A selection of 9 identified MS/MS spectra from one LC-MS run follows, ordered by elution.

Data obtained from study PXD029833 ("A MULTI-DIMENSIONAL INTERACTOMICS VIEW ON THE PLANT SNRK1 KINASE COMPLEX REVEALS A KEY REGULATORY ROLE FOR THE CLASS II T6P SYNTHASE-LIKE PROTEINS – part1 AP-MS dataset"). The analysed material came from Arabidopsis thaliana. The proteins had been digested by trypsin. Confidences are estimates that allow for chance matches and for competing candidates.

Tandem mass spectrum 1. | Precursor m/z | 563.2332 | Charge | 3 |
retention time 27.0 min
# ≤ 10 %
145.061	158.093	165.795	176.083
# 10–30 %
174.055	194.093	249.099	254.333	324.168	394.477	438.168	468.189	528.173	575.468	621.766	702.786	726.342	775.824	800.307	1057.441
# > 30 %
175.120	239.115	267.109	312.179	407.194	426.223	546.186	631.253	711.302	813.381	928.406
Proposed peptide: HESGGYEDSYHNHR
How sure: almost certain
Chemical formula: C70H94N24O26
Cleavages seen: 10 of 13
Peak assignments: 426.223 is y3; 267.109 is b2; 711.302 is y12 2+; 175.120 is y1; 239.115 is a2; 631.253 is b6; 312.179 is y2; 928.406 is y7; 407.194 is y6 2+; 813.381 is y6; 1057.441 is y8; 249.099 is b2-H2O; 775.824 is y13 2+; 702.786 is y12-NH3 2+; 726.342 is y5; 468.189 is b5; 438.168 is b8 2+; 145.061 is int SG; 158.093 is y1-NH3

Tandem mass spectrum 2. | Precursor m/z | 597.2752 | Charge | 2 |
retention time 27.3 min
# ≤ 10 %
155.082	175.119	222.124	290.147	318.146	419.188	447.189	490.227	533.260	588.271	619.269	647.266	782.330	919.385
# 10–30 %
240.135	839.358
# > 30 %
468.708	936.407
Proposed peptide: EKPGYEAEDR
How sure: almost certain
Chemical formula: C50H76N14O20
Cleavages seen: 8 of 9
Peak assignments: 936.407 is y8; 468.708 is y8 2+; 839.358 is y7; 240.135 is b2-H2O; 588.271 is parent-H2O 2+; 490.227 is y4; 782.330 is y6; 619.269 is y5; 175.119 is y1; 290.147 is y2; 155.082 is int PG; 419.188 is y3; 919.385 is y8-NH3; 447.189 is int PGYE; 318.146 is int PGY; 647.266 is int PGYEAE

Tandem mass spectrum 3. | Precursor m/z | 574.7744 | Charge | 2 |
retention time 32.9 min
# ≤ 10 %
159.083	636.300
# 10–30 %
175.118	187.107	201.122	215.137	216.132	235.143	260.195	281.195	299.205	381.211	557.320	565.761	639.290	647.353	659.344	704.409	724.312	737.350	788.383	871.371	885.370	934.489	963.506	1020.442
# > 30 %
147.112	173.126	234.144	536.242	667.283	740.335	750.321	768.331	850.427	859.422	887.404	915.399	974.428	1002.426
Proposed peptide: RYSEMTFSK
How sure: highly likely
Chemical formula: C50H77N13O16S
Cleavages seen: 5 of 8
Peak assignments: 887.404 is a7; 768.331 is b6; 915.399 is b7; 234.144 is y2; 147.112 is y1; 1002.426 is b8; 667.283 is b5; 536.242 is b4; 750.321 is b6-H2O; 740.335 is a6; 974.428 is y8-H2O; 565.761 is parent-H2O 2+; 216.132 is y2-H2O; 381.211 is y3; 639.290 is a5

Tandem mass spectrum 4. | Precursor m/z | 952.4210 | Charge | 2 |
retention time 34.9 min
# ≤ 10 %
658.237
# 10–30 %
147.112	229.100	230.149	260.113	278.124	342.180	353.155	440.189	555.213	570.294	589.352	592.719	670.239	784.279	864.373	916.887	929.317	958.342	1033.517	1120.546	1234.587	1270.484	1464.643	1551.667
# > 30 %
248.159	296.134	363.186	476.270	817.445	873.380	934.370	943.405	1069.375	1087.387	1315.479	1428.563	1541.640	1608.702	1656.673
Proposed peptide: ASHGSDDNSSEPMIIDTK
How sure: almost certain
Chemical formula: C76H122N22O33S
Cleavages seen: 16 of 17
Peak assignments: 817.445 is y7; 873.380 is y16 2+; 1087.387 is b11; 248.159 is y2; 476.270 is y4; 1608.702 is y15; 943.405 is parent-H2O 2+; 1428.563 is b14; 363.186 is y3; 1656.673 is b16; 1315.479 is b13; 1069.375 is b11-H2O; 296.134 is b3; 1541.640 is b15; 1551.667 is y14; 670.239 is b7; 1234.587 is y11; 589.352 is y5; 278.124 is b3-H2O; 1464.643 is y13; 864.373 is y16-H2O 2+; 1120.546 is y10; 592.719 is b12 2+; 555.213 is b6; 784.279 is b8; 1033.517 is y9; 570.294 is int PMIID; 353.155 is b4; 147.112 is y1; 229.100 is int PM; 958.342 is b10; 440.189 is b5; 230.149 is y2-H2O; 342.180 is int PMI; 658.237 is b13 2+

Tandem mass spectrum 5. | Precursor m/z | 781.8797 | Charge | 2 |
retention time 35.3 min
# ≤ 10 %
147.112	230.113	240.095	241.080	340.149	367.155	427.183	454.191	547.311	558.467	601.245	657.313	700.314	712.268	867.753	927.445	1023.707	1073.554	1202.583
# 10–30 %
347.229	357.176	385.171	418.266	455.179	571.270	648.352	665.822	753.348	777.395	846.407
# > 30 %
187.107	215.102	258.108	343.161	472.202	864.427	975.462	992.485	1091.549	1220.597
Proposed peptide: DVQEVQSETEATVK
How sure: almost certain
Chemical formula: C64H107N17O28
Cleavages seen: 11 of 13
Peak assignments: 992.485 is y9; 864.427 is y8; 1091.549 is y10; 472.202 is b4; 1220.597 is y11; 258.108 is int QE; 187.107 is a2; 975.462 is y9-NH3; 343.161 is b3; 215.102 is b2; 648.352 is y6; 777.395 is y7; 357.176 is int VQE; 846.407 is y8-H2O; 571.270 is b5; 455.179 is b4-NH3; 418.266 is y4; 665.822 is y12-H2O 2+; 347.229 is y3; 240.095 is int QE-H2O; 1202.583 is y11-H2O; 454.191 is b4-H2O; 547.311 is y5; 147.112 is y1; 1073.554 is y10-H2O; 230.113 is int QE-CO

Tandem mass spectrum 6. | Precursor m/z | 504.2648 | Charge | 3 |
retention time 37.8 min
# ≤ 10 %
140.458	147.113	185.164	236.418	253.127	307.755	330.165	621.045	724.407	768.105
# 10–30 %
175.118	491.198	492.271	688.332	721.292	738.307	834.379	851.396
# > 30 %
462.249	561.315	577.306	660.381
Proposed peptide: QQHNTELVVGMVR
How sure: highly likely
Chemical formula: C63H107N21O20S
Cleavages seen: 5 of 12
Peak assignments: 561.315 is y5; 462.249 is y4; 660.381 is y6; 175.118 is y1; 721.292 is b6-NH3; 851.396 is b7; 834.379 is b7-NH3; 738.307 is b6; 491.198 is b4-NH3

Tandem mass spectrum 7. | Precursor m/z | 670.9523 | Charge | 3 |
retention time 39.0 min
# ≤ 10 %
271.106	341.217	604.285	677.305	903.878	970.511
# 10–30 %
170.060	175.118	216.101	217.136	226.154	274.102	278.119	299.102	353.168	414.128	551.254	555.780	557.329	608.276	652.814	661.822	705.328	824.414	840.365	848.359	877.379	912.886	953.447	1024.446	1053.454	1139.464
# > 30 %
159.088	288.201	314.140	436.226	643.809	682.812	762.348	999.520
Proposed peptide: WEDDTPKDFDGPGDGGFR
How sure: almost certain
Chemical formula: C88H119N23O32
Cleavages seen: 12 of 17
Peak assignments: 762.348 is y8; 436.226 is y4; 682.812 is y13 2+; 1139.464 is y11; 608.276 is y6; 848.359 is y16 2+; 705.328 is y7; 912.886 is y17 2+; 353.168 is y7 2+; 1024.446 is y10; 175.118 is y1; 877.379 is y9; 551.254 is y5; 903.878 is y17-H2O 2+

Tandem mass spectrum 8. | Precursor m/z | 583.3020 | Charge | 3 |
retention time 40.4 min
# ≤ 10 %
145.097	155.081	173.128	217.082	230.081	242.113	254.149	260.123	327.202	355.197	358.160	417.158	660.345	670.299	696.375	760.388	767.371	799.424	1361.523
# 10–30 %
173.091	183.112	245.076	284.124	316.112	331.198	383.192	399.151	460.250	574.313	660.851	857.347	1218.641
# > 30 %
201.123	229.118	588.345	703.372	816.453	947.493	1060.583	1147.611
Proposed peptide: LDEATASLMLDTRPSK
How sure: almost certain
Chemical formula: C73H126N20O27S
Cleavages seen: 11 of 15
Peak assignments: 947.493 is y8; 588.345 is y5; 816.453 is y7; 1147.611 is y10; 703.372 is y6; 229.118 is b2; 201.123 is a2; 1060.583 is y9; 245.076 is int DE; 1218.641 is y11; 316.112 is int DEA; 331.198 is y3; 173.091 is int AT; 574.313 is y10 2+; 760.388 is y14 2+; 358.160 is b3; 155.081 is int AT-H2O; 660.345 is y12 2+; 242.113 is int TAS-H2O; 145.097 is int AT-CO; 217.082 is int DT; 260.123 is int TAS; 417.158 is int DEAT; 670.299 is b7-H2O; 799.424 is y7-NH3

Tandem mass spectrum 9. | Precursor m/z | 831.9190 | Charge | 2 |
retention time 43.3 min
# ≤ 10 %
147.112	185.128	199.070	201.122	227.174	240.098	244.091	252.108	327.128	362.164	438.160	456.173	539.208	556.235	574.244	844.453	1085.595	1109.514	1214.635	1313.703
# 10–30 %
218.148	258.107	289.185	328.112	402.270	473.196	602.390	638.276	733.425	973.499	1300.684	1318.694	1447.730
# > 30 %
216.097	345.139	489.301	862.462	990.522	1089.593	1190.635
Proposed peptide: TNEQTVQEMLSLAAK
How sure: almost certain
Chemical formula: C69H119N19O26S
Cleavages seen: 13 of 14
Peak assignments: 990.522 is y9; 1190.635 is y11; 1089.593 is y10; 216.097 is b2; 862.462 is y8; 345.139 is b3; 489.301 is y5; 973.499 is y9-NH3; 1318.694 is y12; 733.425 is y7; 289.185 is y3; 1447.730 is y13; 328.112 is b3-NH3; 602.390 is y6; 218.148 is y2; 402.270 is y4; 1300.684 is y12-H2O; 258.107 is int EQ; 473.196 is b4; 240.098 is int EQ-H2O; 201.122 is y2-NH3; 556.235 is b5-H2O; 199.070 is b2-NH3; 456.173 is b4-NH3; 244.091 is int NE; 147.112 is y1; 327.128 is b3-H2O; 185.128 is int LA; 574.244 is b5; 844.453 is y8-H2O